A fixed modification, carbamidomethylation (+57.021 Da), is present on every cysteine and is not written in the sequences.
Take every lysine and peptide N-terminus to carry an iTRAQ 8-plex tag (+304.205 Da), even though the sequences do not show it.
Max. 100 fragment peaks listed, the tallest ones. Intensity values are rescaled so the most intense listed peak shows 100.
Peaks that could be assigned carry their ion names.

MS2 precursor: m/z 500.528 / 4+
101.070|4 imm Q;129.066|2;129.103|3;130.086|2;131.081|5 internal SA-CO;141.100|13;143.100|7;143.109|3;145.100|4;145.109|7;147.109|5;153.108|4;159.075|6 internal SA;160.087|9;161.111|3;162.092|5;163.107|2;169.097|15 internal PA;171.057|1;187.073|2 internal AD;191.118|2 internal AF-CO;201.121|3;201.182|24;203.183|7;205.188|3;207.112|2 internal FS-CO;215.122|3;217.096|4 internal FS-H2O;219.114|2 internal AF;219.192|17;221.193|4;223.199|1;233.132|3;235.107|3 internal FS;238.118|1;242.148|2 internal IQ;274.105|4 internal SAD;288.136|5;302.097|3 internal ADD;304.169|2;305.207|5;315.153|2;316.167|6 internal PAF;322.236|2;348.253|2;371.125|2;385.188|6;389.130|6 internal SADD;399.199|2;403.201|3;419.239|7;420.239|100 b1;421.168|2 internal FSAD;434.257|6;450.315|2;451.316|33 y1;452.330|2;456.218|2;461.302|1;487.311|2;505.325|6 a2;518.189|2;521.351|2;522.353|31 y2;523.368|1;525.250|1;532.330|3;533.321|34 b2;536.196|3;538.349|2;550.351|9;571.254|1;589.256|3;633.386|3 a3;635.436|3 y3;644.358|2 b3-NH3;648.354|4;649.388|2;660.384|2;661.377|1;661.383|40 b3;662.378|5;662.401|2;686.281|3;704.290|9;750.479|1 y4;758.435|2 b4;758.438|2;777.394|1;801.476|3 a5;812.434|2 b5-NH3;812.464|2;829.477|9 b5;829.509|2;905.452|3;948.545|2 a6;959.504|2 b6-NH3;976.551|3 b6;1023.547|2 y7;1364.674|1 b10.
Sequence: DIQPAFSADDIAK
Probability correct: 99%
PTMs: only the fixed ones
Formula: C75[13C]14H143N21[15N]2O28
Bonds covered: 10 of 12
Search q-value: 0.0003
Protein: DNA replication licensing factor MCM3 (Mcm3, P25206)
Taxon: Mus musculus
Precursor neutral mass: 1998.083 Da
Residues whose order the peaks leave open: S7-D9

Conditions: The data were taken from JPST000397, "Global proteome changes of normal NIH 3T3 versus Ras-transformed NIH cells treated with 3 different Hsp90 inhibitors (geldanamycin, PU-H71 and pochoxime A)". Sample origin: Mus musculus. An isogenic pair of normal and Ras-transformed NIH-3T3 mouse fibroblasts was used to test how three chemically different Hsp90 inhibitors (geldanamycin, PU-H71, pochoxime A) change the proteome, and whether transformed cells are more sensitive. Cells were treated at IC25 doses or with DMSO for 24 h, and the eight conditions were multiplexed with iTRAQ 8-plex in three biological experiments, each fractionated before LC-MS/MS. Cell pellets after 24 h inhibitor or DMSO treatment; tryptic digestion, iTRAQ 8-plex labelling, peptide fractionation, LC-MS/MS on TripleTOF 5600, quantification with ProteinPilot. Sample details: material: cultured fibroblast cells; time: 24 h treatment; medium: DMEM with 10% fetal bovine serum; mixed in run: normal NIH-3T3 and Ras-transformed NIH-3T3 cells treated with vehicle (DMSO), geldanamycin, PU-H71 or pochoxime A. The protease used was trypsin. Acquired on TripleTOF 5600.